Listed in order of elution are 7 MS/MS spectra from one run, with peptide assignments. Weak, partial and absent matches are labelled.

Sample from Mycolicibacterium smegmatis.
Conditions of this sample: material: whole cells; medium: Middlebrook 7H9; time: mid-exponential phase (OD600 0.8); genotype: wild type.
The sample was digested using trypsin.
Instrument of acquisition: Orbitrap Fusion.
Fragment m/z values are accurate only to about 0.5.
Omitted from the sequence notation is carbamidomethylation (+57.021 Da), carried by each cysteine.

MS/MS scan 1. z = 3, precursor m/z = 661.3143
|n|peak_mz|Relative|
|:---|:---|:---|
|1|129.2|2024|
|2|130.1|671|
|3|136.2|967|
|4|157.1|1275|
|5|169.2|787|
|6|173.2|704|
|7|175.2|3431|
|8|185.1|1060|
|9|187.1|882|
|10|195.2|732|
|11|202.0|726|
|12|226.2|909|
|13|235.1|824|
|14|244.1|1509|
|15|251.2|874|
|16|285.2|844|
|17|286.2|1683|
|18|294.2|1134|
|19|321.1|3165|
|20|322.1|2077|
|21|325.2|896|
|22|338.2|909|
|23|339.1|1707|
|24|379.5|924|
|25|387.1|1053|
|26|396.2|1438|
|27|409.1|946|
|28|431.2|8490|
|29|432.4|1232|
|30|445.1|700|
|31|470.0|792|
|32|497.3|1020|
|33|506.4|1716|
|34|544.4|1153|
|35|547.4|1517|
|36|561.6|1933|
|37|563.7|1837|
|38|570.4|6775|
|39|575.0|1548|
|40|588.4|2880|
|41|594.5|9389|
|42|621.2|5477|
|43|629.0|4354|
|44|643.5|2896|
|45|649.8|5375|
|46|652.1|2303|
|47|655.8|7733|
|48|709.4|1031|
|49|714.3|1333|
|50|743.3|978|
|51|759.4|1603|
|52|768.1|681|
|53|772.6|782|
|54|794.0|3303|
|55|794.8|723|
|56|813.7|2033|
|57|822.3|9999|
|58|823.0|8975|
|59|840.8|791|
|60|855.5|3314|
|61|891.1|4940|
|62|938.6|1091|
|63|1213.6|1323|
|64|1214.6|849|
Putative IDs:
1. SNHGTCAN(deam)QRPIVDAGQR, more likely than not, 75%
2. SNHGTCANQ(deam)RPIVDAGQR, less likely, 10%
3. SNHGTCANQRPIVDAGQ(deam)R, less likely, 10%
The peaks do not settle the modification site.
From protein: DNA-directed RNA polymerase subunit beta (rpoB, P60281)
Protein's organism: Mycolicibacterium smegmatis
Peak labels, assuming the first: y15 2+ at 822.3; y16 3+ at 594.5; y4 at 431.2; y10 2+ at 570.4; y16 2+ at 891.1; y1 at 175.2; y8 at 855.5; y14 2+ at 794.0; b3-H2O at 321.1; y10-H2O 2+ at 561.6; y9 2+ at 506.4; b3 at 339.1; y2-NH3 at 286.2; b4 at 396.2; y1-H2O at 157.1; y4 iso1 at 432.4; b2-NH3 at 185.1; b5 at 497.3; y13 2+ at 743.3; b11 3+ at 409.1; y9 3+ at 338.2; y2-H2O at 285.2; b16 2+ at 840.8; b2 at 202.0

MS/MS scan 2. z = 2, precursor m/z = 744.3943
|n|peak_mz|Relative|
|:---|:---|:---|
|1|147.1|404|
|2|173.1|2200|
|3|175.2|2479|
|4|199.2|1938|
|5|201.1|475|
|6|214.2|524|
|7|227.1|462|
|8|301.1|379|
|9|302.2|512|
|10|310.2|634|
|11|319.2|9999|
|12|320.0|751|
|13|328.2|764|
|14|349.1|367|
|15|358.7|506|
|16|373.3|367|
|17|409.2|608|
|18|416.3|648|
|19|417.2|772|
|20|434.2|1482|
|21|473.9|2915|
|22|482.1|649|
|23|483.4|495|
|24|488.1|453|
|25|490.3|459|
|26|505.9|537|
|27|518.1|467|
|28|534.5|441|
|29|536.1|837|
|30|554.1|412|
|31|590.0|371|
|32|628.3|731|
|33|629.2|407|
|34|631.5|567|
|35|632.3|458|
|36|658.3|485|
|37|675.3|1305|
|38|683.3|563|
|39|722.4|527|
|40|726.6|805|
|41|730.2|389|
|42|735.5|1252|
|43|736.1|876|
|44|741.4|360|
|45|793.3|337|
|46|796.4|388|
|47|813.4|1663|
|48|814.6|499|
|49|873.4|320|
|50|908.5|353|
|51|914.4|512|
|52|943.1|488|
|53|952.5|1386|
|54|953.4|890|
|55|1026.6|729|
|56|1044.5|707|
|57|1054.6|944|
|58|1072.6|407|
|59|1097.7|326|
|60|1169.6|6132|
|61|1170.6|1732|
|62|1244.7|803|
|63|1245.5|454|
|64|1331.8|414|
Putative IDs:
1. IITVDRDQLN(deam)SGR, almost certain, 99%
Modifications: deamidation on N10
Calculated mass: 1486.7740 Da
Backbone bonds with an ion: 7 of 12
From protein: Long-chain-fatty-acid--AMP ligase FadD32 (fadD32, A0R618)
Protein's organism: Mycolicibacterium smegmatis
Peak labels: y3 at 319.2; b10 at 1169.6; y8 2+ at 473.9; y1 at 175.2; a2 at 199.2; b10 iso1 at 1170.6; b7 at 813.4; y4 at 434.2; y6 at 675.3; prec-H2O 2+ at 735.5; b9 at 1054.6; y11-NH3 at 1244.7; y4-NH3 at 417.2; b3 at 328.2; a9 at 1026.6; y9-NH3 at 1044.5; y4-H2O at 416.3; b3-H2O at 310.2; y2-H2O at 214.2; y3-NH3 at 302.2; b7 iso1 at 814.6; y6-NH3 at 658.3; b2 at 227.1; y11-NH3 iso1 at 1245.5; b7-NH3 at 796.4; y3-H2O at 301.1

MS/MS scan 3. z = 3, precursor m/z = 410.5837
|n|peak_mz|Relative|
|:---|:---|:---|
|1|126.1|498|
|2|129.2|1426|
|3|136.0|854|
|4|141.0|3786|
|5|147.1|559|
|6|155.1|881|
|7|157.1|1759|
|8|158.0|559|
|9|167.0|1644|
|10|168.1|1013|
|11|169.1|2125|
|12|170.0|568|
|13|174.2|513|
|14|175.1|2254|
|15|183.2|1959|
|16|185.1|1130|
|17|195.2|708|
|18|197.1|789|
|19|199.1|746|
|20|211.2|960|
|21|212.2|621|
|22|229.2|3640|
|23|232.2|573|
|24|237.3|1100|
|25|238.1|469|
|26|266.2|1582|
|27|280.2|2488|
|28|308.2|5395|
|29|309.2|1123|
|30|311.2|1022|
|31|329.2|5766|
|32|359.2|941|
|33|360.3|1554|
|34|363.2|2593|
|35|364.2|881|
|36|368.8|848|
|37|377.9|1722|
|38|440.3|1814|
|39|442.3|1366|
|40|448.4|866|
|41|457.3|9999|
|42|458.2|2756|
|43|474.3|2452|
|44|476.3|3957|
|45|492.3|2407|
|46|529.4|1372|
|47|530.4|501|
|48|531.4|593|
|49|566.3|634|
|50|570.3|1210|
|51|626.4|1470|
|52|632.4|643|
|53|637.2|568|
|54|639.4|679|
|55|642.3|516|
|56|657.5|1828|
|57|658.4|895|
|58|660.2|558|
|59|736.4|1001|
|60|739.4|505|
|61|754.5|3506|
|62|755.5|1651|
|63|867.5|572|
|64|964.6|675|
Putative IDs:
1. PAPPLPSLPGRK, almost certain, 99%
Modifications: none
Calculated mass: 1228.7292 Da
Backbone bonds with an ion: 9 of 11
From protein: Signal peptide peptidase SppA, 67K type (sppA, A0QSH0)
Protein's organism: Mycolicibacterium smegmatis
Peak labels: y4 at 457.3; y6 2+ at 329.2; b5 at 476.3; a2 at 141.0; y4 2+ at 229.2; y7 at 754.5; b4 at 363.2; b2 at 169.1; y6 at 657.5; y7 2+ at 377.9; y7 iso1 at 755.5; b3 at 266.2; y3 at 360.3; y1-H2O at 129.2; y5 at 570.3; y7-H2O at 736.4; y6 iso1 at 658.4; b4 iso1 at 364.2; y7-H2O 2+ at 368.8; y6-H2O at 639.4; y9 at 964.6; y10 2+ at 531.4; y8 at 867.5; y1 at 147.1; b7 at 660.2; b7-H2O at 642.3

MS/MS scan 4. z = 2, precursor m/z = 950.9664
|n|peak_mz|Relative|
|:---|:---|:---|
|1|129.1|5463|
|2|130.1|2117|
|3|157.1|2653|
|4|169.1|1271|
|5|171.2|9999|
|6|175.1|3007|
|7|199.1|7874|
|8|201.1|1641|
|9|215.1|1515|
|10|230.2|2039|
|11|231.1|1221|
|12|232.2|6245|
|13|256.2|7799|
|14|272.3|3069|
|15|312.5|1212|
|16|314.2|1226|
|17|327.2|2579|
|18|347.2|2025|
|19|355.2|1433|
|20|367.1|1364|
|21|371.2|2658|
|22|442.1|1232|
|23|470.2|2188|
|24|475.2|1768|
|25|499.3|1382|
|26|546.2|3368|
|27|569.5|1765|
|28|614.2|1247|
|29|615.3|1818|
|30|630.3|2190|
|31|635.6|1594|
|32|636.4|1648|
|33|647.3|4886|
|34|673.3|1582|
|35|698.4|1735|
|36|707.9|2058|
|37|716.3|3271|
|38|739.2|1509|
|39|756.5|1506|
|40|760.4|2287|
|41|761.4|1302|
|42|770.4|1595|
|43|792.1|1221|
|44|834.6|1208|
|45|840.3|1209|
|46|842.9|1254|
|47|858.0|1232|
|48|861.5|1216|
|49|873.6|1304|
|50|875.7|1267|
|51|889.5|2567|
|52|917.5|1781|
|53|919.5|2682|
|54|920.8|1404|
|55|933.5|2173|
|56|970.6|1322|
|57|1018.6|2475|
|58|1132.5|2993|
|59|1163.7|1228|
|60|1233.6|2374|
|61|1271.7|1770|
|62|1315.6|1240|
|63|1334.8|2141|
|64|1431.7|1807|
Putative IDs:
1. VVGVDPTTNEEITAQN(deam)GR, almost certain, 99%
Modifications: deamidation on N16
Calculated mass: 1899.9174 Da
Backbone bonds with an ion: 16 of 17
From protein: DNA topoisomerase 1 (topA, A0R5D9)
Protein's organism: Mycolicibacterium smegmatis
Peak labels: a2 at 171.2; b2 at 199.1; b3 at 256.2; y2 at 232.2; y6 at 647.3; y5 at 546.2; y13 2+ at 716.3; y1 at 175.1; y10 at 1132.5; y1-H2O at 157.1; a4 at 327.2; y8 at 889.5; y9 at 1018.6; y11 at 1233.6; y7 at 760.4; y6-NH3 at 630.3; b5 at 470.2; y12 at 1334.8; y3 at 347.2; y13 at 1431.7; y4 at 475.2; y2-NH3 at 215.1; b4 at 355.2; y7 iso1 at 761.4; a5 at 442.1

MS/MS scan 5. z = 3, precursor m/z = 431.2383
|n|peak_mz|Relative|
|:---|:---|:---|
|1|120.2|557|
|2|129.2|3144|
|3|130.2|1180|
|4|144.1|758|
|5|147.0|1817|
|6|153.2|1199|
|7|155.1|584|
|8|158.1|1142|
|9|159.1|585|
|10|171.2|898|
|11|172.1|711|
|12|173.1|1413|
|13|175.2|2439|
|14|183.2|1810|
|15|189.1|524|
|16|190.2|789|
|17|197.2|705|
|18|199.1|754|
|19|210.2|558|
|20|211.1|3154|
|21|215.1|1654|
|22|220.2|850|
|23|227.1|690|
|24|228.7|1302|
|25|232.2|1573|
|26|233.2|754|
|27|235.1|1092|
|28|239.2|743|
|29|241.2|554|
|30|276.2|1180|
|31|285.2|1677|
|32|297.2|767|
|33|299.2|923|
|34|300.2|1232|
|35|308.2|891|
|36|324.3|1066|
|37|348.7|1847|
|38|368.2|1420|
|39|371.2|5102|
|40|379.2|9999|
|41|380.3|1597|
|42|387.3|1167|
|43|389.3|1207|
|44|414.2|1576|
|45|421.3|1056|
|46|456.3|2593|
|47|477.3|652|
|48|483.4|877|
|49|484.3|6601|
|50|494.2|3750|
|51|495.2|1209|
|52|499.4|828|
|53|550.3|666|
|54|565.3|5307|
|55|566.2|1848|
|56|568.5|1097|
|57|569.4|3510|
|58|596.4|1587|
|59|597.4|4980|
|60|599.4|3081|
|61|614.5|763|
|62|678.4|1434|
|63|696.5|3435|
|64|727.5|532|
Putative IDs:
1. KVADLSLADFGR, almost certain, 99%
Modifications: none
Calculated mass: 1290.6932 Da
Backbone bonds with an ion: 8 of 11
From protein: Adenosylhomocysteinase (ahcY, A4ZHR8)
Protein's organism: Mycolicibacterium smegmatis
Peak labels: y3 at 379.2; y5 at 565.3; y4 at 494.2; b2-NH3 at 211.1; y1 at 175.2; y5 iso1 at 566.2; y2-NH3 at 215.1; y3 iso1 at 380.3; b6-H2O at 596.4; b4 at 414.2; y2 at 232.2; y6 at 678.4; y4 iso1 at 495.2; y1-NH3 at 158.1; b3 at 299.2; a5 at 499.4; y3 2+ at 190.2; b6 at 614.5; b11-H2O 2+ at 550.3; y4-NH3 at 477.3; b2-H2O at 210.2; F immonium at 120.2; b7 at 727.5

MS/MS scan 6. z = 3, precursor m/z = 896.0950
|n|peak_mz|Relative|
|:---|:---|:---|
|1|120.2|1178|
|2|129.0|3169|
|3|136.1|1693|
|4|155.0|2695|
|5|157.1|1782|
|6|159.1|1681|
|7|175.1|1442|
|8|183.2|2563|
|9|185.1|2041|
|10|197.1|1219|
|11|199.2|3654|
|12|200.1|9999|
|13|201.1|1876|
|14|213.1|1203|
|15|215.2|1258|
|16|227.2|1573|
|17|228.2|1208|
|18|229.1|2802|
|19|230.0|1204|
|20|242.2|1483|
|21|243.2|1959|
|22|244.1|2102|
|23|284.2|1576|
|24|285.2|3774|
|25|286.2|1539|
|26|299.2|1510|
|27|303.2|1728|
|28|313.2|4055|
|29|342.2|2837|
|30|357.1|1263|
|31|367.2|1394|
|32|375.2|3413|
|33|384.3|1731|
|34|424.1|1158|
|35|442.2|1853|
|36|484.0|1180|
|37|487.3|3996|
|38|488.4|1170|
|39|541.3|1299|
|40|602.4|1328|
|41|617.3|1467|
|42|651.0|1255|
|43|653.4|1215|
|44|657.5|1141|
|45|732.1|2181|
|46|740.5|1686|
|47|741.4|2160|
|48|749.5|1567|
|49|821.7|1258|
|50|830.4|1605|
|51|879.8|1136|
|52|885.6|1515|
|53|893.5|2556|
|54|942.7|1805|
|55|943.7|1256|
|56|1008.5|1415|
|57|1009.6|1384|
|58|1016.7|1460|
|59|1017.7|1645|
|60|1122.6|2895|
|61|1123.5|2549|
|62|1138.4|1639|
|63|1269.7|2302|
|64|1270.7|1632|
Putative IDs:
1. GAALVEIM(ox)QDCPIFN(deam)DGSFDALRK via the M+2 peak, about even, 55%
2. GAALVEIM(ox)Q(deam)DCPIFNDGSFDALRK via the M+2 peak, less likely, 35%
Peak labels, assuming the first: b3 at 200.1; b4 at 313.2; y4 at 487.3; y2-H2O at 285.2; y6 2+ at 375.2; b2 at 129.0; y8 at 893.5; y10 at 1123.5; b23 2+ or y22-H2O 2+ at 1269.7; y13-H2O 2+ at 732.1; y13 2+ at 741.4; y4 2+ at 244.1; y16 2+ at 942.7; a5 at 384.3; y2 at 303.2; y6 at 749.5; y9 at 1008.5; y5 at 602.4; b6 at 541.3; F immonium at 120.2; y4 iso1 at 488.4

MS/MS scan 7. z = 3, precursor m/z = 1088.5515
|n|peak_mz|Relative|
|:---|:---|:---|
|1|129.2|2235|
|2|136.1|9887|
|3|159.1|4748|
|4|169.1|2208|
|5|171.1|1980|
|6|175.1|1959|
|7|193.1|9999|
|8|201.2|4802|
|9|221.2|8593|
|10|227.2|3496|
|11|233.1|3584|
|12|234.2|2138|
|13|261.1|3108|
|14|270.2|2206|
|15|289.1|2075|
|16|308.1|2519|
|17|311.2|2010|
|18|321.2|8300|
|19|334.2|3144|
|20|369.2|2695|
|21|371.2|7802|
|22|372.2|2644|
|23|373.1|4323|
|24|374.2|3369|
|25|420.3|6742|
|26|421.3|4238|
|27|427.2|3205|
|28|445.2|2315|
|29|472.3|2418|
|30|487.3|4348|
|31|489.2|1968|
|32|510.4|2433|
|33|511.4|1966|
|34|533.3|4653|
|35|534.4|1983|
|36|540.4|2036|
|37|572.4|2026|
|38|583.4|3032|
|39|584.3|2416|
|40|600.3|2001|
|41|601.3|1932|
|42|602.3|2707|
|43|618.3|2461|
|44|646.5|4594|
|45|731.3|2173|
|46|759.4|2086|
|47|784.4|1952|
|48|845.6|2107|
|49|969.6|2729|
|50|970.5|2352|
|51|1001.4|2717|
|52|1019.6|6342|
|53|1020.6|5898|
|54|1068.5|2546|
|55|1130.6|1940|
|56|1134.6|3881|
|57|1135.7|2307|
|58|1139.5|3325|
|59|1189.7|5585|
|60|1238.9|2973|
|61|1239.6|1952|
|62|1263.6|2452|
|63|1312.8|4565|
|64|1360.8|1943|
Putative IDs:
1. GYISGYFVTDAERQ(deam)EAVLEDPYILLVSSK, about even, 60%
2. GYISGYFVTDAERQEAVLEDPYILLVSSK via the M+1 peak, less likely, 10%
Either deamidation, or the instrument picked a heavier isotope.
Peak labels, assuming the first: a2 at 193.1; Y immonium at 136.1; b2 at 221.2; y3 at 321.2; y4 at 420.3; y9 at 1019.6; y5 at 533.3; y6 at 646.5; y10 at 1134.6; b3 at 334.2; y22 2+ at 1238.9; b18 2+ at 1001.4; y11 at 1263.6; y9 2+ at 510.4; y10 iso1 at 1135.7; y1-H2O at 129.2; y2 at 234.2; y7 or y20 3+ at 759.4; y5 iso1 at 534.4